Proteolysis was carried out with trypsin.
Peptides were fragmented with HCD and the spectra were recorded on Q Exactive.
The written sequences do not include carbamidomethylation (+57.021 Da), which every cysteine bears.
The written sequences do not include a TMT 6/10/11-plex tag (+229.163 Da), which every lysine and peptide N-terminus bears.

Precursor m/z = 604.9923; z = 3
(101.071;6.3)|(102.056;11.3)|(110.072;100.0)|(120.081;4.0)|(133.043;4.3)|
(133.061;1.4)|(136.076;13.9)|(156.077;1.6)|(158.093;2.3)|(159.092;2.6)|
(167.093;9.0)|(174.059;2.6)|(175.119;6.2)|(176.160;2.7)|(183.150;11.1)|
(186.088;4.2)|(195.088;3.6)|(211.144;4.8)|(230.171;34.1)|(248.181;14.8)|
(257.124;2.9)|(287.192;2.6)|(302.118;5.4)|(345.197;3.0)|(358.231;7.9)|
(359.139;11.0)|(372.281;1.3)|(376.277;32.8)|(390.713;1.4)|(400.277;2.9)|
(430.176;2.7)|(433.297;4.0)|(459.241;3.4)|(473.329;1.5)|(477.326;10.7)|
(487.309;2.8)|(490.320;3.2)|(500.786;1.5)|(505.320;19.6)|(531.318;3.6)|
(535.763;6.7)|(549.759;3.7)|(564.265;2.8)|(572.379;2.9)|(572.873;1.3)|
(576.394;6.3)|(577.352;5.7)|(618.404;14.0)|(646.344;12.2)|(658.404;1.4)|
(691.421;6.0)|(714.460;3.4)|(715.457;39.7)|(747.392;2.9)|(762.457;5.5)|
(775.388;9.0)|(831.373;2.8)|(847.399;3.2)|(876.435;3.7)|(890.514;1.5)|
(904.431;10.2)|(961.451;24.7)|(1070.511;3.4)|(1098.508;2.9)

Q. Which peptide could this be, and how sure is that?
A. GLMDEEGHPLEK, probability 99%

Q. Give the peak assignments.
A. [(102.06, "Imm-E"), (110.07, "Imm-H"), (167.09, "GH-CO internal"), (183.15, "PL-CO internal"), (195.09, "GH internal"), (211.14, "PL internal"), (230.17, "intact tag"), (287.19, "b1+"), (358.23, "y4++"), (372.28, "a2+"), (376.28, "y1+"), (400.28, "b2+"), (487.31, "y2-H2O+"), (505.32, "y2+"), (531.32, "b3+"), (549.76, "b8++"), (618.40, "y3+"), (646.34, "b4+"), (715.46, "y4+"), (747.39, "a5+"), (775.39, "b5+"), (876.44, "a6+"), (904.43, "b6+"), (961.45, "b7+"), (1070.51, "a8+"), (1098.51, "b8+")]

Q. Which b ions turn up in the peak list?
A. b1, b2, b3, b4, b5, b6, b7 and b8.

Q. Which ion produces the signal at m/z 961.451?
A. The ion observed at m/z 961.451 is b7+. It represents the first 7 residues (GLMDEEG), charge 1+.

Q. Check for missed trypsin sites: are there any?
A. Zero.

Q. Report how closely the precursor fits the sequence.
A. The theoretical value, m/z 604.9904, yields a relative error of +3.2 ppm.